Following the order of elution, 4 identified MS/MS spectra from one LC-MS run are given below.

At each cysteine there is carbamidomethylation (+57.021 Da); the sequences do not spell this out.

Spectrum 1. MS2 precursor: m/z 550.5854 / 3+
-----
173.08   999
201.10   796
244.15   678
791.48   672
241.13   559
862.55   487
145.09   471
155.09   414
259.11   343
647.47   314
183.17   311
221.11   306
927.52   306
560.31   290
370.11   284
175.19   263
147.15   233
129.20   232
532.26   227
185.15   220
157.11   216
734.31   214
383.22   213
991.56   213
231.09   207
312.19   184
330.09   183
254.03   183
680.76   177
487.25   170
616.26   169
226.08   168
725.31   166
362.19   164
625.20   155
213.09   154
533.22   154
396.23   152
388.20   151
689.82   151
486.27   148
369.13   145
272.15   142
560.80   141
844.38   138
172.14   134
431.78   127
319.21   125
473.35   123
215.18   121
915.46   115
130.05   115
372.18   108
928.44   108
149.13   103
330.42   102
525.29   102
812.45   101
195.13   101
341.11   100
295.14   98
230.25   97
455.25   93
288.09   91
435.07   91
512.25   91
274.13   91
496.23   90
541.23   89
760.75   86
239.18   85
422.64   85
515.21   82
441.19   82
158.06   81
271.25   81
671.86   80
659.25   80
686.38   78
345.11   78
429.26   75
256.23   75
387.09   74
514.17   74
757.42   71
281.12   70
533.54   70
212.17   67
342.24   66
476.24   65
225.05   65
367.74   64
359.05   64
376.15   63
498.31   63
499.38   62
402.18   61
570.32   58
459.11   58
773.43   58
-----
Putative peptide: EAAEEEEAGSSSTKPK (prob. 99%)
Protein match: DEK-C domain-containing protein (AB1Y20_007084, A0AB34J0B0)
Neutral mass: 1648.734 Da
Fragment matches:
173.08: a2+
201.10: b2+
244.15: y2+ or a3+
791.48: y8+
862.55: y9+
647.47: y6+
183.17: b2-H2O+
560.31: y5+
147.15: y1+
734.31: y7+
383.22: b4-H2O+
991.56: y10+
725.31: y14++
396.23: y8++
689.82: y13++
272.15: b3+
560.80: y11++
431.78: y9++
473.35: y4+
372.18: y3+
512.25: b5-H2O+
496.23: y10++
659.25: b6+
367.74: y7++
773.43: y8-H2O+

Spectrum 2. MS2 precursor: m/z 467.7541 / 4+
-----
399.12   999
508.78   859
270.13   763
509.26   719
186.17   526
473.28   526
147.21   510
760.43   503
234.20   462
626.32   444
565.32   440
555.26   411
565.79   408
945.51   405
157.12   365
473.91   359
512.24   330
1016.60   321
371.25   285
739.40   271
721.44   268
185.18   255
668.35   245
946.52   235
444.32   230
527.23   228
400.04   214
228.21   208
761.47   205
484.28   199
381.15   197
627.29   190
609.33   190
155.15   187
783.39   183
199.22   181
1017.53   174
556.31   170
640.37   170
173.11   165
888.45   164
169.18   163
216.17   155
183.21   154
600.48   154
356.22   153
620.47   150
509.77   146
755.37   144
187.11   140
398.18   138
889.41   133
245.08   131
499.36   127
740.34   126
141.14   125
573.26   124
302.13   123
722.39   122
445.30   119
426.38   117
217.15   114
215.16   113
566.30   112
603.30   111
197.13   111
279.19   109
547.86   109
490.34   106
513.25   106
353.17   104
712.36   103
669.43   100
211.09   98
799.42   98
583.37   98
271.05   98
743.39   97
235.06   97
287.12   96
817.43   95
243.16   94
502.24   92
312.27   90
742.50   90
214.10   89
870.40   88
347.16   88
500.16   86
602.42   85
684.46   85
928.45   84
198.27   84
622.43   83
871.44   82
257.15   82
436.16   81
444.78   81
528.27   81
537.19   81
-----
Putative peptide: VKPGDEILAGQCRPLSK (prob. 99%)
Protein match: Small ribosomal subunit protein uS17 (AB1Y20_013317, A0AB34IKV7)
Neutral mass: 1866.987 Da
Fragment matches:
508.78: y9++
473.28: y8++
147.21: y1+
760.43: y6+
234.20: y2+
626.32: b6+
565.32: y10++
555.26: b11++
945.51: y8+
1016.60: y9+
739.40: b7+
721.44: b7-H2O+
946.52: y8+ isotope
444.32: y4+
228.21: b2+
627.29: b6+ isotope
609.33: b6-NH3+
1017.53: y9+ isotope
888.45: y7+
216.17: y2-H2O+
600.48: y5+
740.34: b7+ isotope
583.37: y5-NH3+
347.16: y3+

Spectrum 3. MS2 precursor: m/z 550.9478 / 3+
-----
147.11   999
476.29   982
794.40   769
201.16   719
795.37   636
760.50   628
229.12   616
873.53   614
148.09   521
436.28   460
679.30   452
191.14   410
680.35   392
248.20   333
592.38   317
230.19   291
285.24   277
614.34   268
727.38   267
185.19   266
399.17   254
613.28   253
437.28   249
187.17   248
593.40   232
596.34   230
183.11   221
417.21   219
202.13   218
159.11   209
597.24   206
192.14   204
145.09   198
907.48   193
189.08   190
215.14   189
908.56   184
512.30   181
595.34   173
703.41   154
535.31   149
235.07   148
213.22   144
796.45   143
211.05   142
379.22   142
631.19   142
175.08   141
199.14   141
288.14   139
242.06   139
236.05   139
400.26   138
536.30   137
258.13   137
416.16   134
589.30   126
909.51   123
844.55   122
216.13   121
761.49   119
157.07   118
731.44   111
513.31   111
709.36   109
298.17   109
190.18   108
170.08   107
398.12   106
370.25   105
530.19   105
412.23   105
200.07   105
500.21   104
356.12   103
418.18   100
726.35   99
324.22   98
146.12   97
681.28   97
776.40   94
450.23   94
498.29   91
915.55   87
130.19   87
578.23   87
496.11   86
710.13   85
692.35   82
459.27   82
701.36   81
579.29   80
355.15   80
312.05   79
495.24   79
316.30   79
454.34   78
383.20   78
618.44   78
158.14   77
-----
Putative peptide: SNNTLTIIDSGVGMTK (prob. 99%)
Neutral mass: 1649.822 Da
Fragment matches:
147.11: y1+
794.40: y8+
436.28: y4+
679.30: y7+
248.20: y2+
592.38: y6+
614.34: b6-NH3+
727.38: b7-NH3+
399.17: b4-H2O+
613.28: b6-H2O+
417.21: b4+
907.48: y9+
512.30: b5-H2O+
535.31: y5+
379.22: y3+
288.14: a3+
298.17: b3-H2O+
530.19: b5+ or b10++
454.34: y9++

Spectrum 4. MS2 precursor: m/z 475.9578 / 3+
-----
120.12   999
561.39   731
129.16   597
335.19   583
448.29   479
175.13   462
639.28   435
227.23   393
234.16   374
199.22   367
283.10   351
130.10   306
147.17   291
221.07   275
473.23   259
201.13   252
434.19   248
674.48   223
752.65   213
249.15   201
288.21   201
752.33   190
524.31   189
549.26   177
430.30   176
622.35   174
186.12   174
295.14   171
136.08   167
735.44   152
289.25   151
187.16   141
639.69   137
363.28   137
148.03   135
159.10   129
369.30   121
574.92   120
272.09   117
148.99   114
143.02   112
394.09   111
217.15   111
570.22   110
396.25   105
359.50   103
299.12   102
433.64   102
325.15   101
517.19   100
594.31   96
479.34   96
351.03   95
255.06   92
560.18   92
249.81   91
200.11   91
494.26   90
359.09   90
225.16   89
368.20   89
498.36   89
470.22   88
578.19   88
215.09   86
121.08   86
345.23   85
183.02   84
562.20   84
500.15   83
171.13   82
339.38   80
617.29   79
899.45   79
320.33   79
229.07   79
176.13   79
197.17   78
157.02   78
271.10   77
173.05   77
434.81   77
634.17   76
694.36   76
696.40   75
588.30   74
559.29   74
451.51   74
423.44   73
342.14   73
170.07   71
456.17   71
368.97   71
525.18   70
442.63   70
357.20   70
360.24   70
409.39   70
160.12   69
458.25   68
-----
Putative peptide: DLKPANILLLTSK (prob. 99%)
Protein match: Protein kinase domain-containing protein (AB1Y20_001754, A0AB34KEG3)
Neutral mass: 1424.852 Da
Fragment matches:
561.39: y5+
129.16: y1-H2O+
335.19: y3+
448.29: y4+
639.28: b6+
234.16: y2+
147.17: y1+
201.13: a2+
674.48: y6+
430.30: y4-H2O+
217.15: y2-NH3+
470.22: parent-H2O+++
562.20: y5+ isotope
320.33: b6++
229.07: b2+
451.51: y8++
357.20: b3+

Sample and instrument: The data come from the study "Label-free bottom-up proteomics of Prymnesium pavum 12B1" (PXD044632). Organism of origin: Prymnesium parvum. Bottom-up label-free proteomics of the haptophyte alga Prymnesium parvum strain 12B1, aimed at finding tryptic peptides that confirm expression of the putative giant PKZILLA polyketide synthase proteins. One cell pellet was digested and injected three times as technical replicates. Sample conditions: strain: 12B1; material: lyophilized cell pellet; extract: tryptic peptides (urea/SDS lysate). Digestion: trypsin. Precursors were fragmented using HCD; instrument: Orbitrap Fusion. Low-resolution MS/MS; allow 0.5 m/z on fragment masses.